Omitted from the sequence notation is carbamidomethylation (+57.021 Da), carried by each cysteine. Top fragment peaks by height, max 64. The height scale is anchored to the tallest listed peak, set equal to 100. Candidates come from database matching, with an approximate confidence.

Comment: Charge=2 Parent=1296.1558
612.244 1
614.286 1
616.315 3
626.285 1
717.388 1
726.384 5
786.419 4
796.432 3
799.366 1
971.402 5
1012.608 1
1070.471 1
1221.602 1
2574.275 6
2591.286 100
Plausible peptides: {"VEQGEAGQGDPPVSLDLIAVNAAGQR": "60%"}
Observed mass: 2590.297 Da
Peaks accounted for:
- b10, 971.402
- y8, 786.419
- y6, 616.315
- b8, 799.366
- b6, 614.286
- y10, 1012.608

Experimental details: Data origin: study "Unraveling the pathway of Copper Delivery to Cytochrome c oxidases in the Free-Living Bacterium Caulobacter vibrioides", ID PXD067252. Sample source (organism): Caulobacter vibrioides NA1000. Conditions of this sample: strain: NA1000; material: whole cells. The digestion used trypsin. Data were collected on timsTOF Pro.